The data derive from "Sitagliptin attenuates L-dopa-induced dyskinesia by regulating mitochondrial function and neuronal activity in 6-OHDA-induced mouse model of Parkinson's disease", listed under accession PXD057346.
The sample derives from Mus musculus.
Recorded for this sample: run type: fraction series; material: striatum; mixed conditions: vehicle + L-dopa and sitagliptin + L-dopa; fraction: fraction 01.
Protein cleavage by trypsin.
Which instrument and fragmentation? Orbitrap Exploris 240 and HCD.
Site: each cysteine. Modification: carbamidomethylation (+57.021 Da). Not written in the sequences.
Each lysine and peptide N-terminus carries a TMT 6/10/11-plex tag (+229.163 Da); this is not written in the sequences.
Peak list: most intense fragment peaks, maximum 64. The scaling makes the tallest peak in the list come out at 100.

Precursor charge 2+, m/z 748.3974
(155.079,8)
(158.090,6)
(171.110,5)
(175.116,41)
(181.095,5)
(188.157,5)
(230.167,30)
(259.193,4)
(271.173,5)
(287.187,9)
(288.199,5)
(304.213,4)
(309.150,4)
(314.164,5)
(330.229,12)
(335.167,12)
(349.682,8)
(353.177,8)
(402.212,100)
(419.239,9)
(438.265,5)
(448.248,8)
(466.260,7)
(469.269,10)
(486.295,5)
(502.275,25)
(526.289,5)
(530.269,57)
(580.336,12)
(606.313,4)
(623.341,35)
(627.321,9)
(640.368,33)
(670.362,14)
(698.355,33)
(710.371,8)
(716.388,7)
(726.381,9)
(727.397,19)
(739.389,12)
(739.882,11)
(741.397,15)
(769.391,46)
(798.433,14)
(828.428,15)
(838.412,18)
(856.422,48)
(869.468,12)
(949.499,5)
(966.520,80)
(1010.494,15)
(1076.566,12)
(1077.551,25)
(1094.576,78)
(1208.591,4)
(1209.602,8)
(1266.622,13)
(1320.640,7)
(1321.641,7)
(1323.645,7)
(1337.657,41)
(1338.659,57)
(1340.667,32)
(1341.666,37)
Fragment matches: y1 +R at 175.116 | y2 +L at 288.199 | y4 +PT at 486.295 | y6 +PG at 640.368 | y7 +S at 727.397 | y8 +A at 798.433 | y9 +A at 869.468 | y10 +P at 966.520 | y11 +Q at 1094.576 | y12 +D at 1209.602 | b1 +G at 287.187 | b2 +D at 402.212 | b3 +Q at 530.269 | b4 +P at 627.321 | b5 +A at 698.355 | b6 +A at 769.391 | b7 +S at 856.422 | b9 +PG at 1010.494 | b11 +PT at 1208.591 | y1-NH3 at 158.090 | y2-NH3 at 271.173 | y4-NH3 at 469.269 | y5-NH3 at 526.289 | y6-NH3 at 623.341 | y7-NH3 at 710.371 | y10-NH3 at 949.499 | y11-H2O at 1076.566 | y11-NH3 at 1077.551 | b7-H2O at 838.412 | a1 at 259.193 | a3 at 502.275 | a5 at 670.362 | a6 at 741.397 | a7 at 828.428 | parent-H2O++ at 739.389 | parent-NH3++ at 739.882 | int PG at 155.079 | int PGPT at 353.177 | int PGPTL at 466.260 | whole tag at 230.167
Peptide call: GDQPAASPGPTLR
How sure: confident, 99%
Modifications: only the fixed ones; Elemental formula: C61[13C]4H107N18[15N]O21; Error: -12.8 ppm; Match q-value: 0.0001; Source protein: SH3 and multiple ankyrin repeat domains protein 3 (Shank3, Q4ACU6); Position in protein: 381-393; Precursor neutral mass: 1494.780 Da